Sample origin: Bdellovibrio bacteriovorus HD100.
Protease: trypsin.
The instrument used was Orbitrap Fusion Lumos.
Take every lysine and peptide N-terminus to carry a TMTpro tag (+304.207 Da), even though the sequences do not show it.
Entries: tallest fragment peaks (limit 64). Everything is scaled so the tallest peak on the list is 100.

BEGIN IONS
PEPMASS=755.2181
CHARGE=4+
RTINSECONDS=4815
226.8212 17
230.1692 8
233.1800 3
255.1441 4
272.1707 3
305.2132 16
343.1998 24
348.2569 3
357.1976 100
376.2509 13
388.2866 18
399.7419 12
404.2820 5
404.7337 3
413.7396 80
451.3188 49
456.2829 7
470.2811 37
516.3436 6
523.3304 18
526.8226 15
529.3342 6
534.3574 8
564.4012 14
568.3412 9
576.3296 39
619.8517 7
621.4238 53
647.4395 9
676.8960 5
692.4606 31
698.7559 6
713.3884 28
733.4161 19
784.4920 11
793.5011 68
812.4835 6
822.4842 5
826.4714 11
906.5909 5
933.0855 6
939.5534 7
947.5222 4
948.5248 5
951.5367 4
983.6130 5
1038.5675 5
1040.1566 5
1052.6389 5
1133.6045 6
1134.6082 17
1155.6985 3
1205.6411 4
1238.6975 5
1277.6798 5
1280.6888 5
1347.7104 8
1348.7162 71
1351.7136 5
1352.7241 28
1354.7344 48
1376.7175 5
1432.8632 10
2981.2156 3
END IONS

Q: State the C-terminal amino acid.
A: Lysine, written K.

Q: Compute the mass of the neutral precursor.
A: 3016.843 Da. Working: subtract the proton mass 1.00728 from the m/z, then multiply by 4.

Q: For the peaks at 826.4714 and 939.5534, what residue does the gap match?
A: The match is leucine or isoleucine (L/I): gap 113.0820, residue mass 113.0841.

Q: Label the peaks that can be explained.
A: 451.3188 is y1+ +K | 564.4012 is y2+ +L | 621.4238 is y3+ +G | 692.4606 is y4+ +A | 793.5011 is y5+ +T | 906.5909 is y6+ +L | 1432.8632 is y12+ | 933.0855 is y13++ +K | 983.6130 is y14++ +T | 1040.1566 is y15++ +L | 404.2820 is b1+ +V | 576.3296 is b3+ +GD | 713.3884 is b4+ +H | 357.1976 is b4++ | 826.4714 is b5+ +L | 413.7396 is b5++ | 939.5534 is b6+ +I | 470.2811 is b6++ | 1052.6389 is b7+ +L | 526.8226 is b7++ | 529.3342 is b9+++ +TK | 404.7337 is b5-H2O++ | 568.3412 is b8-H2O++ | 784.4920 is b9-H2O++ | 516.3436 is int. TK-H2O | 534.3574 is int. TK | 647.4395 is int. LTK | 305.2132 is cleaved tag

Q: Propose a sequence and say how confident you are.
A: VGDHLILTKPLGTGTLTAGLK [99%]

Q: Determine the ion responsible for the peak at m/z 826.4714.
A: m/z 826.4714 = b5+; the first 5 residues (VGDHL), charge 1+.

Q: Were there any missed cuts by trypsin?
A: The peptide contains none.